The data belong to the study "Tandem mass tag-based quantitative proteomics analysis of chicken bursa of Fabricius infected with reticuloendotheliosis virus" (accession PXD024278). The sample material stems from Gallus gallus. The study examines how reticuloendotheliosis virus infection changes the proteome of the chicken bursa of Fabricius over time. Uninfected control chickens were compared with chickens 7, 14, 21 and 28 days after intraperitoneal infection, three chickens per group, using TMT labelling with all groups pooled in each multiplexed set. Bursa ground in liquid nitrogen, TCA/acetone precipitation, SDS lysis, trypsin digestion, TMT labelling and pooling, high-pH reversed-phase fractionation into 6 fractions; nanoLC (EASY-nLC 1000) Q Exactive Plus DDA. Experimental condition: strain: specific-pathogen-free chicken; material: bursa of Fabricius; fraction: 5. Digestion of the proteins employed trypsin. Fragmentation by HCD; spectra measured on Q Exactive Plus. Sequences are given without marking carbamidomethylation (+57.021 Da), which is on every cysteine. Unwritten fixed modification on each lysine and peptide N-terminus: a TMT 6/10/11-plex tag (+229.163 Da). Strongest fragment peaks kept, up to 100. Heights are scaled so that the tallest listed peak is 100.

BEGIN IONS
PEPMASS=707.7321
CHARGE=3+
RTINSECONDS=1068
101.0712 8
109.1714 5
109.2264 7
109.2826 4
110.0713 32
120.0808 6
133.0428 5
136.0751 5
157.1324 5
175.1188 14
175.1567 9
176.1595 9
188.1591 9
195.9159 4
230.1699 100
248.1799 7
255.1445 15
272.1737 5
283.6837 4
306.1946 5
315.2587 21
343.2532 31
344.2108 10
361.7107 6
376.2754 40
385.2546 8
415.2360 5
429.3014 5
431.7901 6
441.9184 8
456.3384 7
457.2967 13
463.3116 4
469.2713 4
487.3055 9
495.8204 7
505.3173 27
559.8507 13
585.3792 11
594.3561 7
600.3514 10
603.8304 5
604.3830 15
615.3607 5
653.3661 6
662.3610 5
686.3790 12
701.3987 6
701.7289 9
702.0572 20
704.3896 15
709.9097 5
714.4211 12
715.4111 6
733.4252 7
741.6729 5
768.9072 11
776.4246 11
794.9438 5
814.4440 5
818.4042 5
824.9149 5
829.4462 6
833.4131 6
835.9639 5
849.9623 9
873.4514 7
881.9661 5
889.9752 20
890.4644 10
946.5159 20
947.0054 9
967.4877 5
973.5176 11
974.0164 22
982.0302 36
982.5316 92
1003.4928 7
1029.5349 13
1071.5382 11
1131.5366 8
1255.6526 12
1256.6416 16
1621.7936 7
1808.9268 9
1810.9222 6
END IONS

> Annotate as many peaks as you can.
imm(Q) = 101.0712, imm(C(cam)) = 133.0428, tag ion = 230.1699, a1 = 315.2587, b1 = 343.2532, y1 = 376.2754, y3^2 = 431.7901, b2 = 456.3384, y2-H2O = 487.3055, y4^2 = 495.8204, y2 = 505.3173, y5^2 = 559.8507, b3 = 585.3792, y6-H2O^2 = 615.3607, prec-H2O^3 = 701.7289, prec-NH3^3 = 702.0572, y7^2 = 704.3896, b4 = 714.4211, y8^2 = 768.9072, y9-NH3^2 = 824.9149, b10^2 = 873.4514, y10^2 = 889.9752, b6 = 1003.4928

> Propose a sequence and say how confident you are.
  LLEECEQQKEK	near certain, 99%
Further peaks fit a co-eluting peptide: IQETQAELPR/2 at m/z 707.40, with y1 = 175.1188, y3 = 385.2546, b3 = 600.3514, b4 = 701.3987, y7 = 814.4440, b7 = 1029.5349, y9 = 1071.5382